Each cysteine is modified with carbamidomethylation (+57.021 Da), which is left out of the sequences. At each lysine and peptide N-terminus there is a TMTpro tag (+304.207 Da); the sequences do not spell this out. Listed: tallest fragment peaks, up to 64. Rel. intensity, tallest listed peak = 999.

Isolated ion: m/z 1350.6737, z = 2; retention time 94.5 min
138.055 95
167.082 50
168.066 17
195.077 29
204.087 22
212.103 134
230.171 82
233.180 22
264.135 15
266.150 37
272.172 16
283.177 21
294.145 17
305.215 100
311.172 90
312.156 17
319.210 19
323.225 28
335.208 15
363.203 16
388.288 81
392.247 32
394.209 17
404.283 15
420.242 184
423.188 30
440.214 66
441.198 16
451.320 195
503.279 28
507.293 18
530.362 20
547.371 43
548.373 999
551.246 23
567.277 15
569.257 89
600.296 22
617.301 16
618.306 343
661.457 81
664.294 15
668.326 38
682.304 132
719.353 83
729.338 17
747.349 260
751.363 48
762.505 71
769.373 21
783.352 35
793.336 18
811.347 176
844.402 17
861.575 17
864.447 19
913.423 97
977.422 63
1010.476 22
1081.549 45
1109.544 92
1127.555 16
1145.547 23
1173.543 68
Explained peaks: 451.320 [y1 +K], 548.373 [y2 +P], 661.457 [y3 +L], 762.505 [y4 +T], 861.575 [y5 +V], 420.242 [b1 +D], 567.277 [b2 +M(+15.99)], 682.304 [b3 +D], 811.347 [b4 +E], 530.362 [y2-18], 503.279 [b2-64], 618.306 [b3-64], 664.294 [b3-18], 747.349 [b4-64], 793.336 [b4-18], 844.402 [b5-64], 977.422 [b6-98], 1173.543 [b8-98], 392.247 [a1], 783.352 [a4], 212.103 [PN internal], 311.172 [VPN internal], 440.214 [PNVE internal], 507.293 [PVPNV internal], 569.257 [PNVEE internal], 668.326 [PNVEEV internal], 305.215 [tag ion]
Best hit: DM(+15.99)DEPS(+79.97)PVPNVEEVTLPK [almost certain, 99%]
Mods: oxidation on M2 and phosphorylation on S6
Monoisotopic mass: 2699.3262 Da
Share of listed intensity explained: 72%
Cleavages seen: 9 of 17
From protein: SWI/SNF complex subunit SMARCC2 (Smarcc2, Q6PDG5)
Protein's organism: Mus musculus
Order not fixed by the main ion series: P5-E13

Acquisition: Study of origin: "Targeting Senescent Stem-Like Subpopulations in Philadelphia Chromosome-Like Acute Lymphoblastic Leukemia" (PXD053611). The analysed material came from Mus musculus. The sample: run type: fraction series; material: leukemia cells from xenograft; health: CRLF2-rearranged Ph-like B-cell acute lymphoblastic leukemia; treatment: ruxolitinib in vivo; extract: TiO2 phosphopeptide enrichment; mixed channels: ruxolitinib 0, 3, 7, 28, 56 days in two xenograft models; fraction: 17. Enzyme used for proteolysis: trypsin. Peptides were fragmented with HCD and the spectra were recorded on Q Exactive HF.